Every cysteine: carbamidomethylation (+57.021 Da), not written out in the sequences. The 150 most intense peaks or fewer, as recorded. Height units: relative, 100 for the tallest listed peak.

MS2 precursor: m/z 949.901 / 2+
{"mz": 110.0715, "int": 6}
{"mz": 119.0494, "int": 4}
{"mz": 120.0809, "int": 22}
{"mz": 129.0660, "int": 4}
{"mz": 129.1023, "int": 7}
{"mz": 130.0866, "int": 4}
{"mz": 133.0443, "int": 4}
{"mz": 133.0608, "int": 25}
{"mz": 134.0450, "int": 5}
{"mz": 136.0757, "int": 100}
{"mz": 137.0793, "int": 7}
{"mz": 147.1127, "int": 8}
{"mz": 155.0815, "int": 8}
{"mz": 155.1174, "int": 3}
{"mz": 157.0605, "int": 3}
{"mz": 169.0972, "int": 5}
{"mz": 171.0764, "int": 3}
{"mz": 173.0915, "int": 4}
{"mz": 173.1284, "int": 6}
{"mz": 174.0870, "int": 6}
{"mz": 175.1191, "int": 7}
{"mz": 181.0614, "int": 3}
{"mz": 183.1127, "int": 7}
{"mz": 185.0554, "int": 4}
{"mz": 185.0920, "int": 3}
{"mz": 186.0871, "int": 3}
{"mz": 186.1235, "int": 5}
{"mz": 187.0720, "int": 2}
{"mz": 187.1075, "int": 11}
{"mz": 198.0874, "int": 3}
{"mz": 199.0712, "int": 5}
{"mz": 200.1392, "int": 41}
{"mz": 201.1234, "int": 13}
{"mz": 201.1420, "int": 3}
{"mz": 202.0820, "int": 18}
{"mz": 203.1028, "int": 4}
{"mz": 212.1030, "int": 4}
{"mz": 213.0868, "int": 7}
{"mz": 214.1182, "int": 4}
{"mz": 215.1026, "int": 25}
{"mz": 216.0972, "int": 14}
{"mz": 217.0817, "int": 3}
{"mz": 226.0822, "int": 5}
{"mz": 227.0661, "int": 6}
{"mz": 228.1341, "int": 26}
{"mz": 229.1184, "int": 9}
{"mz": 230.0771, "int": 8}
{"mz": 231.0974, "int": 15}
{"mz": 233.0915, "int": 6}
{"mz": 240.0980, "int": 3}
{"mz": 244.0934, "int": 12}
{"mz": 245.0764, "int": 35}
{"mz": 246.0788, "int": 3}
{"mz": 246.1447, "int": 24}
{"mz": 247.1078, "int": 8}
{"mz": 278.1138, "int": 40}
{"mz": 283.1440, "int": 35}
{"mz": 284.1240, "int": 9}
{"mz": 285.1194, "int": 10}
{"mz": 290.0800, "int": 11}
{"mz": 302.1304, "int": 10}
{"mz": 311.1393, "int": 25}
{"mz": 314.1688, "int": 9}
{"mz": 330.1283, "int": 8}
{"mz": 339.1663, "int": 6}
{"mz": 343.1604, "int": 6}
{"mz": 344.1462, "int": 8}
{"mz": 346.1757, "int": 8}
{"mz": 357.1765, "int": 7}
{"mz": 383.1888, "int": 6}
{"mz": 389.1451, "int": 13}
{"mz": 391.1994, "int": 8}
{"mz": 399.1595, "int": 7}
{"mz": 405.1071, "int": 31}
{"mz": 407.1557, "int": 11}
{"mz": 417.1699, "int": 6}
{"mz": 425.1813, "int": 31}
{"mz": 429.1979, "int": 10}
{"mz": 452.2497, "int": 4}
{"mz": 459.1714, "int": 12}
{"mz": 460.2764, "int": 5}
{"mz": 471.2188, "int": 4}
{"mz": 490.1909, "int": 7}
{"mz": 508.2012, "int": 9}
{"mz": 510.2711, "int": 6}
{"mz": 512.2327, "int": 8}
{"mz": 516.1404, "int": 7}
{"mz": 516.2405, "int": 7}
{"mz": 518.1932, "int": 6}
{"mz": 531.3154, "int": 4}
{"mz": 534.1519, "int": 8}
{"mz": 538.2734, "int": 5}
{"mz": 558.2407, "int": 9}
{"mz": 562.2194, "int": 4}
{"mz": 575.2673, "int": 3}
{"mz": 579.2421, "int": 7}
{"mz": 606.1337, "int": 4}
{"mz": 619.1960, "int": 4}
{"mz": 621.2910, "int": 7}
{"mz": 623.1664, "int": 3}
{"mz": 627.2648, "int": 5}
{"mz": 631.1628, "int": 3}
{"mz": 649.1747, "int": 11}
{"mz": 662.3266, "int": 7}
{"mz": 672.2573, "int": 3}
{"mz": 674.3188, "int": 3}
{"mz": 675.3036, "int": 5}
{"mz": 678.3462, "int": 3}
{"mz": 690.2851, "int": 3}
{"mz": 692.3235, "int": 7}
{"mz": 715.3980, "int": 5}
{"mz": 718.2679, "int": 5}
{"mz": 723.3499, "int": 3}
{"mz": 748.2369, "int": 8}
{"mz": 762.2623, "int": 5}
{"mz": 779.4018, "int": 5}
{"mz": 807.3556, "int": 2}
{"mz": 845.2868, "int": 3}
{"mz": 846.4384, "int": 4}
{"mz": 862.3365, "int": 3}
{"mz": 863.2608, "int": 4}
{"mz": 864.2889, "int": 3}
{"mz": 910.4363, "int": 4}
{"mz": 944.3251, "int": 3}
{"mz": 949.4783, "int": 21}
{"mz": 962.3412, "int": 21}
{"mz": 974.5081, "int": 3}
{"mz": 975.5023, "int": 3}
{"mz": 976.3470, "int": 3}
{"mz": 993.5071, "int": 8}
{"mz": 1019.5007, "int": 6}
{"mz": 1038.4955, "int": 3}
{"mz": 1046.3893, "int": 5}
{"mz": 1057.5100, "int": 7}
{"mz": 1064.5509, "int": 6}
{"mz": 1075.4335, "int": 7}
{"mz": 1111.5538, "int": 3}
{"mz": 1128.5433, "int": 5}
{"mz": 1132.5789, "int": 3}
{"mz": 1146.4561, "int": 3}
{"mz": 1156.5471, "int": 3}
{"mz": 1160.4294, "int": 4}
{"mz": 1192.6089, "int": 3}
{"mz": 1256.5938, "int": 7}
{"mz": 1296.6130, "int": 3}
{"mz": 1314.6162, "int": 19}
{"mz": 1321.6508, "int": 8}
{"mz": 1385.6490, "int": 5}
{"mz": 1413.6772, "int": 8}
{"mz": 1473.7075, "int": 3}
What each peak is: 133.06 = y1+; 246.14 = y2+; 215.10 = b2+; 314.17 = b3+; 429.20 = b4+; 558.24 = b5+; 718.27 = b6+; 962.34 = b8+; 1075.43 = b9+; 1146.46 = b10+; 228.13 = y2-H2O+; 229.12 = y2-NH3+; 343.16 = y3-NH3+; 807.36 = y7-NH3+; 944.33 = b8-H2O+; 187.11 = a2+; 330.13 = internal-DVD; 344.15 = internal-VDE; 389.15 = internal-EYN-H2O; 391.20 = internal-YNI; 405.11 = internal-DEC; 407.16 = internal-EYN; 459.17 = internal-DVDE; 508.20 = internal-TEYN; 518.19 = internal-CEDI; 534.15 = internal-DECE; 133.04 = imm C(cam); 136.08 = imm Y; 137.08 = imm Y isotope
Assignment: VDVDECEDIATEYNIN
Conf.: near certain
Mods: only the fixed ones
Explained intensity: 32%
Backbone bonds with an ion: 10 of 15
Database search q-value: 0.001
Precursor neutral mass: 1897.787 Da
Termini: one end was not made by the enzyme

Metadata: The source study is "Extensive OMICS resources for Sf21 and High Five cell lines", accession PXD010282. The study's record names Spodoptera frugiperda and Trichoplusia ni. Conditions of this sample: strain: Sf21; material: cells; extract: tryptic peptides, high pH reversed-phase prefractionated; method: MaxQuant Andromeda peak list, HCD FTMS. Protease used: trypsin. Where isotope peaks gave a fragment's charge, it was converted to its singly charged m/z.